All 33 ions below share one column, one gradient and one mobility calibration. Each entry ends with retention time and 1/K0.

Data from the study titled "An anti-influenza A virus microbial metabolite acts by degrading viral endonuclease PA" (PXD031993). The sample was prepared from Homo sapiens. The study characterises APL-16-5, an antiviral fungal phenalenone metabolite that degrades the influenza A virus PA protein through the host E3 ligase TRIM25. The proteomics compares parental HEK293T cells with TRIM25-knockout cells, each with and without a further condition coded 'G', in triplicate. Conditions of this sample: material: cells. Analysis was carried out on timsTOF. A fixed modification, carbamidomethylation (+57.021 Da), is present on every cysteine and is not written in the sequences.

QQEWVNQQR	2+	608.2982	13.1	0.922
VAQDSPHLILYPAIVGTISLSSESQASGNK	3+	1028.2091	78.1	1.281
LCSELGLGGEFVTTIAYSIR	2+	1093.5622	86.8	1.251
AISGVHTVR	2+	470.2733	8.3	0.857
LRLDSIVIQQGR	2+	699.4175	43.3	1.012
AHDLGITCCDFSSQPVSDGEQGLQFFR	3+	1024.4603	67.0	1.064
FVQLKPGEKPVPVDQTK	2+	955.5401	25.4	1.173
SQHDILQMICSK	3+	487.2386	45.3	0.773
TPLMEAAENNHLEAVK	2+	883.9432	35.5	1.152
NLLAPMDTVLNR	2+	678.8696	63.7	1.009
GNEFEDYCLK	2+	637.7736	35.7	0.945
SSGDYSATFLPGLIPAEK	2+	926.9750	71.6	1.159
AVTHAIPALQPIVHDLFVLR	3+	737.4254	79.3	0.941
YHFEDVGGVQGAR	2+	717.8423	25.0	0.975
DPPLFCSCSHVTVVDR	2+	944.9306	42.2	1.167
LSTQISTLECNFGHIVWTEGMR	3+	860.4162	77.3	0.984
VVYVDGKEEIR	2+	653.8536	18.6	1.019
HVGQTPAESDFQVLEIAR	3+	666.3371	53.3	0.867
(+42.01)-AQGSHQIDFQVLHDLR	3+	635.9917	56.1	0.915
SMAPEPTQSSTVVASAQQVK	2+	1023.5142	32.0	1.183
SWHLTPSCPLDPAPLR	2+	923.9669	54.4	1.127
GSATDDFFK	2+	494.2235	32.6	0.815
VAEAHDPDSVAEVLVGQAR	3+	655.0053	48.6	0.941
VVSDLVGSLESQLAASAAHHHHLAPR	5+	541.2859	57.1	0.857
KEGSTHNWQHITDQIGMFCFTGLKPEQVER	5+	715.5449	60.7	0.935
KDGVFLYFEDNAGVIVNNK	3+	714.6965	65.7	0.908
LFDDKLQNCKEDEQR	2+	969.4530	17.6	1.142
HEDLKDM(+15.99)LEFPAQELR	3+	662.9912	47.1	0.902
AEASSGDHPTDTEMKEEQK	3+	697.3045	7.0	0.937
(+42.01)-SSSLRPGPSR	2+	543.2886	12.0	0.867
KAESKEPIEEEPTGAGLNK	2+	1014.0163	14.2	1.167
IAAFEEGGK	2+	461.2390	17.7	0.802
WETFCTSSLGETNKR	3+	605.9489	35.5	0.892